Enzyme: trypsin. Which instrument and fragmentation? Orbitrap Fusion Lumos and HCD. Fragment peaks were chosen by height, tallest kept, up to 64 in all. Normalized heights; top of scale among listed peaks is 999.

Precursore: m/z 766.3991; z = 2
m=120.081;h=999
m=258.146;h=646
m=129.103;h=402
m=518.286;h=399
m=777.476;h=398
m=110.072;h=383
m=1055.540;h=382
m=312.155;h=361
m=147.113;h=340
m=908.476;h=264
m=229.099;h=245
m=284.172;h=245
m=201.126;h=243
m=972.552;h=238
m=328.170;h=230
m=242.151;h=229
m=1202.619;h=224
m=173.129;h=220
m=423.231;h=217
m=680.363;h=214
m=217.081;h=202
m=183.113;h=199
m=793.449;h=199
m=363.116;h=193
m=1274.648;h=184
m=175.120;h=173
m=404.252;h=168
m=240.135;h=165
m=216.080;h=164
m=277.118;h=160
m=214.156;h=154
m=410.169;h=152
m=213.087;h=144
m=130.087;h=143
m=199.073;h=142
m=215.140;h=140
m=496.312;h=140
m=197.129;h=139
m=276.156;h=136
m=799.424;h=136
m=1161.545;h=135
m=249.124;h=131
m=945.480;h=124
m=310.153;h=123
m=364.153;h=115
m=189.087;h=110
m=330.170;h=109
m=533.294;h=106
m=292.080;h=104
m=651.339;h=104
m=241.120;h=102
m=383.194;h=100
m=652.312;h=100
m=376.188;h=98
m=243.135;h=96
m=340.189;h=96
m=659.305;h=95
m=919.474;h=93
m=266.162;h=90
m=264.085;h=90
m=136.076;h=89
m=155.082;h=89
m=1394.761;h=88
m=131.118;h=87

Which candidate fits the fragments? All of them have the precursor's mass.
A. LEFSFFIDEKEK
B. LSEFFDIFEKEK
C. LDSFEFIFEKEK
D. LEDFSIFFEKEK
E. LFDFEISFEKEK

Chosen: B (LSEFFDIFEKEK). Matched ions (b and y): 7 for A, 11 for B, 6 for C, 6 for D and 6 for E.

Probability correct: 90%
Annotation:
Imm-F: 120.081
y2-H2O: 258.146
y1-H2O: 129.103
y8: 1055.540
b3-H2O: 312.155
y1: 147.113
y7: 908.476
b2: 201.126
y9: 1202.619
a2: 173.129
y5: 680.363
b2-H2O: 183.113
y6: 793.449
y3: 404.252
FFD internal: 410.169
y1-NH3: 130.087
y2: 276.156
SEF internal: 364.153
b3: 330.170
y4: 533.294
FDI internal: 376.188